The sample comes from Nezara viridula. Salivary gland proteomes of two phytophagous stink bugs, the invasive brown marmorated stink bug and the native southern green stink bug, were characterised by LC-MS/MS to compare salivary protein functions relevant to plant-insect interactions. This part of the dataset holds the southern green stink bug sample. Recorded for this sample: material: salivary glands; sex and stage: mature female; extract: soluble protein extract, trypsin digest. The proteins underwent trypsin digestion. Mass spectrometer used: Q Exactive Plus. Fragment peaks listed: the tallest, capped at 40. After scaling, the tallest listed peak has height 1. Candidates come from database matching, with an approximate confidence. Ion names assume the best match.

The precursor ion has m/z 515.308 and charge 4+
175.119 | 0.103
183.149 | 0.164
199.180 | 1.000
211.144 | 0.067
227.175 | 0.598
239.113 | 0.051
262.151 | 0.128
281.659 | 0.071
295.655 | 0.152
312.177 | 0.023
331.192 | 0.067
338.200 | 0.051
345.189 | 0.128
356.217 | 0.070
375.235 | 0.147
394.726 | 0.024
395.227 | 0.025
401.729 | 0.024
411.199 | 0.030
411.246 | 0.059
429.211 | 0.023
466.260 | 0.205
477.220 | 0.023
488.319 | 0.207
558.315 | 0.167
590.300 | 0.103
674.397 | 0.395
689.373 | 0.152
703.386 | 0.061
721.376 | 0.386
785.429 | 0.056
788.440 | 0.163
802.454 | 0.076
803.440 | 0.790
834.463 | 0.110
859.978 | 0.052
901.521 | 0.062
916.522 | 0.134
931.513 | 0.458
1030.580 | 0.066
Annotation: a2 199.180 | b2 227.175 | y7 931.513 | y5 721.376 | y7 2+ 466.260 | y4 558.315 | int IP-CO 183.149 | y16 2+ 916.522 | y6 834.463 | y1 175.119 | int PAGHNL 590.300 | int IP 211.144 | y8 1030.580 | y3 411.246 | y15 2+ 859.978 | int PAGHN 477.220 | y2 312.177
Peptide matches:
1) IIIPAGHNLVVPIYFVHR: 0.99
Mods: none
Theoretical neutral mass: 2057.1938 Da
Intensity explained: 56%
Bond coverage: 10 of 17
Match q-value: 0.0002
Taxon: Nezara viridula
Residues whose order the peaks leave open: P4-V10